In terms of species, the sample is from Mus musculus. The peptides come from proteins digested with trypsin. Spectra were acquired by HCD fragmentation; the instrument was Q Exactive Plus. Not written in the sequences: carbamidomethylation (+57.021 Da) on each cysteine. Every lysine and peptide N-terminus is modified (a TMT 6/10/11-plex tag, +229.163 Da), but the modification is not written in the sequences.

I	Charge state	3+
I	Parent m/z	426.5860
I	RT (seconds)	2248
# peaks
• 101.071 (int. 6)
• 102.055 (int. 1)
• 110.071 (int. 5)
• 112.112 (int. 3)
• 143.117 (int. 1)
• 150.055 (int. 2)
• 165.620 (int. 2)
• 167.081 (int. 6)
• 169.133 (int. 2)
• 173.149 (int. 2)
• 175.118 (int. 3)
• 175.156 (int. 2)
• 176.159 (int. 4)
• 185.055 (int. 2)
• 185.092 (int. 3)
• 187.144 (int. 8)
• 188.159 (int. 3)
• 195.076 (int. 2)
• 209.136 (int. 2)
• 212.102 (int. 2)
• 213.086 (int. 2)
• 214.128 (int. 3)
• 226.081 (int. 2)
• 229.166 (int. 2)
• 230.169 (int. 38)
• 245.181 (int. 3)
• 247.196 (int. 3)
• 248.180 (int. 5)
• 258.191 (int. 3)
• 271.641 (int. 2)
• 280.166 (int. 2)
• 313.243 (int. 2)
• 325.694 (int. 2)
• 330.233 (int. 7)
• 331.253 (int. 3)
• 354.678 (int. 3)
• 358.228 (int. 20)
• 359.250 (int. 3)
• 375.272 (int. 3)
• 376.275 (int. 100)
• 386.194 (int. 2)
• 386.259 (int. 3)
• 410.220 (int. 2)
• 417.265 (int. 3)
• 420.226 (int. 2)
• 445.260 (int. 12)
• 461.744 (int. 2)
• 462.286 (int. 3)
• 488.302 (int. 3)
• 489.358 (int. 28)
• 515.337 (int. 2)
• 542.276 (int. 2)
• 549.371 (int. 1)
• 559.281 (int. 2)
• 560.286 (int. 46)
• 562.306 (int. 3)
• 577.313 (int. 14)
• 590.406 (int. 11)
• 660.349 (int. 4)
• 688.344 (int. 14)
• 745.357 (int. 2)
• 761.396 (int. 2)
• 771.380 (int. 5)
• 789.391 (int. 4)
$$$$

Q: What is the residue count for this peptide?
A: Length: 7 residues.

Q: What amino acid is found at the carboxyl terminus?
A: Lysine [K].

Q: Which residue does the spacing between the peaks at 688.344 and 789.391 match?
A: Spacing 101.047 -> threonine (T), residue mass 101.048.

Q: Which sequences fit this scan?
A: {"QSDQTIK": "very strong, 99%"}

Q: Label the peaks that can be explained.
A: 376.275 y1, 489.358 y2, 245.181 y2^2+, 590.406 y3, 358.228 b1, 445.260 b2, 560.286 b3, 688.344 b4, 789.391 b5, 359.250 y1-NH3, 542.276 b3-H2O, 771.380 b5-H2O, 330.233 a1, 417.265 a2, 660.349 a4, 761.396 a5, 101.071 imm Q, 230.169 cleaved tag

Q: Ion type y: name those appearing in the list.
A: y1, y2 and y3.

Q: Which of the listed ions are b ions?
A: b1, b2, b3, b4 and b5.

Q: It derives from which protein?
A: Rho GTPase-activating protein 45 (Arhgap45, Q3TBD2), residues 496 to 502.

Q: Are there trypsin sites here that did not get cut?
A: No.